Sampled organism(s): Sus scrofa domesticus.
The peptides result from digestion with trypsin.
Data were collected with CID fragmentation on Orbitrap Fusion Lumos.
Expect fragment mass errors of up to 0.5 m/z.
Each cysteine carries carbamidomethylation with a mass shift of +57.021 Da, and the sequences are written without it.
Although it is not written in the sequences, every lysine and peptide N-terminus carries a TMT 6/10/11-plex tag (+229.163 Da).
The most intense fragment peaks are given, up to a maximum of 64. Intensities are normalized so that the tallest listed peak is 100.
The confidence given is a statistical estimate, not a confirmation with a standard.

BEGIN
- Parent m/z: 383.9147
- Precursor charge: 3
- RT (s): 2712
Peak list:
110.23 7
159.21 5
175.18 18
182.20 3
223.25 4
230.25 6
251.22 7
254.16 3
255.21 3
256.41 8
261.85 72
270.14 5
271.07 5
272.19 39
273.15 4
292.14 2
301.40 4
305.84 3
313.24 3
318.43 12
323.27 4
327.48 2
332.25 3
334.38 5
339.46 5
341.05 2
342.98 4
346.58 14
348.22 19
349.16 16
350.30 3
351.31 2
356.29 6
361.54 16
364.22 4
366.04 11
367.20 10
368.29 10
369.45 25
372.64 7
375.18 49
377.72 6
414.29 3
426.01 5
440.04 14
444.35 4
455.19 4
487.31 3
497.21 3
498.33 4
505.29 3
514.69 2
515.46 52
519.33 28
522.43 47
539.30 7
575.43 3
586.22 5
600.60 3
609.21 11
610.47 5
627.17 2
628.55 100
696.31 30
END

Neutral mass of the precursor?
1148.722 Da; that is (m/z − 1.00728) times 3.

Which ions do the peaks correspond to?
175.18: y1 | 272.19: y2 | 522.43: y4 | 261.85: y4²⁺ | 318.43: y5²⁺ | 444.35: b2 | 515.46: b3 | 628.55: b4 | 440.04: b6²⁺ | 255.21: y2-NH3 | 368.29: y3-NH3 | 110.23: imm H

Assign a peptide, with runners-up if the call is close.
ITALHLPR [very strong, 99%]

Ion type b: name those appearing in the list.
b2, b3, b4 and b6.

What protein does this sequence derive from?
Serpin domain-containing protein (A0A8D0PGG6), residues 351 to 358; it is shared, with other genes numbering 23.

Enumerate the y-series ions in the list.
y1, y2, y4 and y5.

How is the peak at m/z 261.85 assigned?
That's y4²⁺ at m/z 261.85, in other words the last 4 residues (HLPR), charge 2+.